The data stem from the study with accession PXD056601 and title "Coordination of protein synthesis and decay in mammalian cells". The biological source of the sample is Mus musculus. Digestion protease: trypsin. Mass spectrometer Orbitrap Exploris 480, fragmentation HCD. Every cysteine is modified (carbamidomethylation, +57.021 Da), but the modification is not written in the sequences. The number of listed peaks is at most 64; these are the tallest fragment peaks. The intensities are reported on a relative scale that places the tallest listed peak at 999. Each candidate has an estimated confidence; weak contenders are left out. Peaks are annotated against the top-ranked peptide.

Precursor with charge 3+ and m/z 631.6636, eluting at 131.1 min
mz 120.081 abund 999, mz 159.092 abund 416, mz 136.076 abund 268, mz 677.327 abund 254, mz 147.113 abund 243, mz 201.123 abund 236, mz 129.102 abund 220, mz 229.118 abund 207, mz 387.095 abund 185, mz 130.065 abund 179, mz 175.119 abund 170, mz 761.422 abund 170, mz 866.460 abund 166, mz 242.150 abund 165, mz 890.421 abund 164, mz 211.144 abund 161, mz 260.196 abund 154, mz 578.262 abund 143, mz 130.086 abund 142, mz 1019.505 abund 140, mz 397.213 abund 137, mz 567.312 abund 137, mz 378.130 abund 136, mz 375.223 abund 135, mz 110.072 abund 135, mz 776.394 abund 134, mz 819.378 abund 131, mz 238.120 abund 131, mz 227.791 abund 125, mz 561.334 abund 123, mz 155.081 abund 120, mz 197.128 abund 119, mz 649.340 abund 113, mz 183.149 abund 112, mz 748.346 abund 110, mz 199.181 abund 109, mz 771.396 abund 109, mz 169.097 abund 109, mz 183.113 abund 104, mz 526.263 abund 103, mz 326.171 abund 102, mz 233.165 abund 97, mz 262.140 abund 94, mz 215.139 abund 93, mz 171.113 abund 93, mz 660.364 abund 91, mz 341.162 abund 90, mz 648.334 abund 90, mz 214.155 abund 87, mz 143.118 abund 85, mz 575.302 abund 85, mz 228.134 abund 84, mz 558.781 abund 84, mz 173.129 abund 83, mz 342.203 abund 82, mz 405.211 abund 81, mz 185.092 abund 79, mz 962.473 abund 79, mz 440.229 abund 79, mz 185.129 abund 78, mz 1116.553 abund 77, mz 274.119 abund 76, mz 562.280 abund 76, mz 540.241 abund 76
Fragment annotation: y1 +K at 147.113, y2 +D at 262.140, y5 +NMA at 578.262, y6 +V at 677.327, y7 +V at 776.394, y8 +W at 962.473, y9 +G at 1019.505, y10 +P at 1116.553, y10++ at 558.781, b2 +QI at 242.150, y1-H2O at 129.102, y1-NH3 at 130.086, b5-H2O at 575.302, a2 at 214.155, internal-PGW at 341.162, internal-PGWV at 440.229, F immonium at 120.081, W immonium at 159.092
First choice: QIFFGLAPGWVVNMADK (confidence 99%)
Modified residues: none
Chemical formula: C90H133N21O22S
Error: +1.8 ppm
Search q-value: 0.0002
From protein: Large ribosomal subunit protein uL15m (Mrpl15, Q9CPR5)
Organism: Mus musculus
Order taken from the database: Q1-I2, F3-A7, N13-A15